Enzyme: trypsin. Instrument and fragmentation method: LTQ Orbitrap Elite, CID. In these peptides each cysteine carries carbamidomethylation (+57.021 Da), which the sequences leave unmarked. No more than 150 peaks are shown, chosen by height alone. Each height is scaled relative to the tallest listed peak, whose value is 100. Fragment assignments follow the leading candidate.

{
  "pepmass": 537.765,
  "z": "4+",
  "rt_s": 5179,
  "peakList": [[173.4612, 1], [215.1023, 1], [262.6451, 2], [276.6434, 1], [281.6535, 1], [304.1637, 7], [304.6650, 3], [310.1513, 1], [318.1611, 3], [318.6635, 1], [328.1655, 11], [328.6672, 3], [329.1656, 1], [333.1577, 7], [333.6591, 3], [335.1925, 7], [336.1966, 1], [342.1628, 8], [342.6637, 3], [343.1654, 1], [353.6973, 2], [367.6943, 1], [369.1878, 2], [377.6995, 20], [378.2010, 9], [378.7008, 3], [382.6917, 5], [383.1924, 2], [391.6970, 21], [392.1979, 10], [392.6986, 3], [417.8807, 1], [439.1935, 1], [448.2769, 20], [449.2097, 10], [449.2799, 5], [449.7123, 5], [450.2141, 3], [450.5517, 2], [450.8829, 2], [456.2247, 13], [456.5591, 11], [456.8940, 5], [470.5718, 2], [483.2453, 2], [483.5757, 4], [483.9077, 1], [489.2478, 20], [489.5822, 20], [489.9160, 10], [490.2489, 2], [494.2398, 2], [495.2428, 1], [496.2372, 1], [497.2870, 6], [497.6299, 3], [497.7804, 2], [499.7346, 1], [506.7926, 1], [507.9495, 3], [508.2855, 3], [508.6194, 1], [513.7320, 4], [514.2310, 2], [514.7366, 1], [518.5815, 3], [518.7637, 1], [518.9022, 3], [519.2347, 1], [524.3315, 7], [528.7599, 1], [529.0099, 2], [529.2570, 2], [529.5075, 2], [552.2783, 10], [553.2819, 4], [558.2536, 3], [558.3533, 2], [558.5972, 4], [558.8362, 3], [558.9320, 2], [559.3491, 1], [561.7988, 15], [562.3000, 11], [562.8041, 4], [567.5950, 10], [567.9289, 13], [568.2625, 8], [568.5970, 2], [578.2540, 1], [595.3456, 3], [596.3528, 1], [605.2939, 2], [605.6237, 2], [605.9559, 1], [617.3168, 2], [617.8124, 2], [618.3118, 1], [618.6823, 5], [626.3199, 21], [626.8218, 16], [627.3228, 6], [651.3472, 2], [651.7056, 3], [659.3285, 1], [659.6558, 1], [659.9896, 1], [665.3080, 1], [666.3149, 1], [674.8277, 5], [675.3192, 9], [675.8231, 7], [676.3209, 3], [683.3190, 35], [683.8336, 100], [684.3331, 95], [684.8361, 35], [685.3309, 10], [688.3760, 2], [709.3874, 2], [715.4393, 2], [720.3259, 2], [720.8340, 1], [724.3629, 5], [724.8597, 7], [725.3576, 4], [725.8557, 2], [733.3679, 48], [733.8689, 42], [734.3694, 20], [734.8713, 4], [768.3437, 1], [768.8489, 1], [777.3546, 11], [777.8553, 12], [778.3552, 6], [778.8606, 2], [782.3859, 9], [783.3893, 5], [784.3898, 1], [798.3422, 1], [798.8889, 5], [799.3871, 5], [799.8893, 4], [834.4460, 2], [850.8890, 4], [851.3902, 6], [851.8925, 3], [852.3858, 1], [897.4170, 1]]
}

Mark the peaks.
335.19  y3 +STK
448.28  y4 +L
595.35  y5 +F
709.39  y6 +N
561.80  y9(2+) +ERQ
626.32  y10(2+) +E
417.88  y10(3+)
683.83  y11(2+) +D
456.22  y11(3+)
733.37  y12(2+) +V
489.25  y12(3+)
798.89  y13(2+) +M
659.33  y16(3+) +HEI
310.15  b3 +TAH
439.19  b4 +E
552.28  b5 +I
276.64  b5(2+)
683.32  b6 +M
342.16  b6(2+)
782.39  b7 +V
391.70  b7(2+)
897.42  b8 +D
449.21  b8(2+)
513.73  b9(2+) +E
578.25  b10(2+) +E
720.33  b12(2+) +RQ
777.35  b13(2+) +N
850.89  b14(2+) +F
567.60  b14(3+)
605.29  b15(3+) +L
617.32  y10-H2O(2+)
617.81  y10-NH3(2+)
674.83  y11-H2O(2+)
675.32  y11-NH3(2+)
724.36  y12-H2O(2+)
724.86  y12-NH3(2+)
665.31  b6-H2O
333.16  b6-H2O(2+)
382.69  b7-H2O(2+)
768.34  b13-H2O(2+)
215.10  int(VD)
333.66  b6-H2O(2+) isotope
336.20  y3 isotope
342.66  b6(2+) isotope
343.17  b6(2+) 2nd isotope
383.19  b7-H2O(2+) isotope
392.20  b7(2+) isotope
392.70  b7(2+) 2nd isotope
449.28  y4 isotope
449.71  b8(2+) isotope
450.21  b8(2+) 2nd isotope
456.56  y11(3+) isotope
456.89  y11(3+) 2nd isotope
489.58  y12(3+) isotope
489.92  y12(3+) 2nd isotope
490.25  y12(3+) 3rd isotope
514.23  b9(2+) isotope
514.74  b9(2+) 2nd isotope
553.28  b5 isotope
562.30  y9(2+) isotope
562.80  y9(2+) 2nd isotope
567.93  b14(3+) isotope
568.26  b14(3+) 2nd isotope
568.60  b14(3+) 3rd isotope
596.35  y5 isotope
605.62  b15(3+) isotope
605.96  b15(3+) 2nd isotope
618.31  y10-NH3(2+) isotope
626.82  y10(2+) isotope
627.32  y10(2+) 2nd isotope
675.82  y11-NH3(2+) isotope
676.32  y11-NH3(2+) 2nd isotope
684.33  y11(2+) isotope
684.84  y11(2+) 2nd isotope
720.83  b12(2+) isotope
725.36  y12-NH3(2+) isotope
725.86  y12-NH3(2+) 2nd isotope
733.87  y12(2+) isotope
734.37  y12(2+) 2nd isotope
734.87  y12(2+) 3rd isotope
768.85  b13-H2O(2+) isotope
777.86  b13(2+) isotope
778.36  b13(2+) 2nd isotope
778.86  b13(2+) 3rd isotope
783.39  b7 isotope
784.39  b7 2nd isotope
799.39  y13(2+) isotope
799.89  y13(2+) 2nd isotope
851.39  b14(2+) isotope
851.89  b14(2+) 2nd isotope

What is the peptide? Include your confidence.
TAHEIMVDEERQNFLSTK 0.99

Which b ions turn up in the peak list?
b3, b4, b5, b6, b7, b8, b9, b10, b12, b13, b14 and b15.

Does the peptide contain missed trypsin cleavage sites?
1 left uncut: after R11.

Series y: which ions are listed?
y3, y4, y5, y6, y9, y10, y11, y12, y13 and y16.